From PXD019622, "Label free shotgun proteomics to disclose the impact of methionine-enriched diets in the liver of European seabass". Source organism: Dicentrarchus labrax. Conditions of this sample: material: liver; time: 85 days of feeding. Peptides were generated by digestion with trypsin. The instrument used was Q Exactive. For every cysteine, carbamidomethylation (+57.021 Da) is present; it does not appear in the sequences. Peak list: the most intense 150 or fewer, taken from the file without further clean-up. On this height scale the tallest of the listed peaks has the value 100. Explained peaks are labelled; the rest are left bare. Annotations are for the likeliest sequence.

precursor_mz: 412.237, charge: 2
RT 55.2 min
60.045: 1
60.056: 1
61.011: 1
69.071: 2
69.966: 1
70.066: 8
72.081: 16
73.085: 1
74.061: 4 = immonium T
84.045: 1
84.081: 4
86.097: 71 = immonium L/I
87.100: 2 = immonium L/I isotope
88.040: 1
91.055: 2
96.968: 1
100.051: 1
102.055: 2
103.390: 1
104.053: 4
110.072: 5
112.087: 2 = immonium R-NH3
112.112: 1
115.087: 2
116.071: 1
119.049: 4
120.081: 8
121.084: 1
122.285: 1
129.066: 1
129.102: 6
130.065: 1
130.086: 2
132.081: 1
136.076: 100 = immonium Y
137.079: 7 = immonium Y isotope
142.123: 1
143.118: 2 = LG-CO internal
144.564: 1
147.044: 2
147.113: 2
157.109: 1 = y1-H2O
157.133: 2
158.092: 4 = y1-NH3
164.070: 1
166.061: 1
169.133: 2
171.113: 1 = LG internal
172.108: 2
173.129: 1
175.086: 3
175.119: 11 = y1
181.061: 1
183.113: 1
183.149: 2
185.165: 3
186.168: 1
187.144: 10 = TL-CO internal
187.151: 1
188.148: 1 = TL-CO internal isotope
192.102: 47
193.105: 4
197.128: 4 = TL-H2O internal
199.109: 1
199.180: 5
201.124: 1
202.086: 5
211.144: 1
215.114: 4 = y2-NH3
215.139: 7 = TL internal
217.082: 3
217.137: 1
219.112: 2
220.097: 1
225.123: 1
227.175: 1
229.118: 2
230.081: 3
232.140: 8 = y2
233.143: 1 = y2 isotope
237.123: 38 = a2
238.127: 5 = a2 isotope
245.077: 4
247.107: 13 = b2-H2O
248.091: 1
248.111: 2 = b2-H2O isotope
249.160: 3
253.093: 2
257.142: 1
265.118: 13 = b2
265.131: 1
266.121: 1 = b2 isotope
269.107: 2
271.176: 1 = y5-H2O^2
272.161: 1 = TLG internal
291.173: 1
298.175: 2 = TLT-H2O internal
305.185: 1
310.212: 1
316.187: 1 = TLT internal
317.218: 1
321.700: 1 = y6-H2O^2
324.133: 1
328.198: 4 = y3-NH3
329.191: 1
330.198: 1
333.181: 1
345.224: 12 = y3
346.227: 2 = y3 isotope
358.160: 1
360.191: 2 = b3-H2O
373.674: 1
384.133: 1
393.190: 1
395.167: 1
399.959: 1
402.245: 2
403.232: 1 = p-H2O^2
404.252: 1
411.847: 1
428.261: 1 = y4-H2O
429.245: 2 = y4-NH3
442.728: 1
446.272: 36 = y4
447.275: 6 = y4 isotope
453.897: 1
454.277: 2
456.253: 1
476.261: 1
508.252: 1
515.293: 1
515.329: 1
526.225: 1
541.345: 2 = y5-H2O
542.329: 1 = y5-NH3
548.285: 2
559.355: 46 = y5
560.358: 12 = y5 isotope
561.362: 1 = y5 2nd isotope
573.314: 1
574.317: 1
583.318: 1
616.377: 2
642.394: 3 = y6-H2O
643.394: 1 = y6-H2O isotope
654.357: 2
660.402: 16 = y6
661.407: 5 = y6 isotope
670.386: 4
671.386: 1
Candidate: YTLTLGR
Posterior probability: 99%
Other contenders: none close
Elemental formula: C37H62N10O11 | Theoretical neutral mass: 822.4600 Da | Bonds covered: 6 of 6 | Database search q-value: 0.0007 | Residues the ladder does not order: none